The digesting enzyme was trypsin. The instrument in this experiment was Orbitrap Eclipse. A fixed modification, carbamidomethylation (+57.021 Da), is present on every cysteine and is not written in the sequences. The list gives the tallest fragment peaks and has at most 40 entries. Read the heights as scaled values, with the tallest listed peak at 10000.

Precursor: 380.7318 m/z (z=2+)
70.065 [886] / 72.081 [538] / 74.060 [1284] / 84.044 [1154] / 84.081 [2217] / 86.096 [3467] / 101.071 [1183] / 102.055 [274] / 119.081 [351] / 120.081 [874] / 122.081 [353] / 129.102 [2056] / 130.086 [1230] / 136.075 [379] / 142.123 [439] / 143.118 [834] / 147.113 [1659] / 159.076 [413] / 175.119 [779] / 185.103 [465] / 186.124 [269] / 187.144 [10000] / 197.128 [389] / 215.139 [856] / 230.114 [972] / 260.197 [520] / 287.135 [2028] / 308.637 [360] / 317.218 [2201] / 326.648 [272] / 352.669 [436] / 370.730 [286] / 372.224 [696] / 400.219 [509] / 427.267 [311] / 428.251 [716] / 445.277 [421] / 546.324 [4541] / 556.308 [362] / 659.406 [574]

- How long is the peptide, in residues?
  Its length is 7 residues.

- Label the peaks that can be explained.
  y(1) (147.113), y(2) (260.197), y(3) (317.218), y(4) (445.277), y(5) (546.324), y(6) (659.406), b(2) (215.139), y(1)-H2O (129.102), y(1)-NH3 (130.086), y(4)-H2O (427.267), y(4)-NH3 (428.251), b(2)-H2O (197.128), a(1) (74.060), a(2) (187.144), internal-TQ (230.114), internal-TQG (287.135), internal-LTQG (400.219), immonium Q-NH3 (84.044), immonium K-NH3 (84.081), immonium L/I (86.096), immonium Q (101.071)

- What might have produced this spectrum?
  TLTQGLK, 0.99

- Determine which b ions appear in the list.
  b2.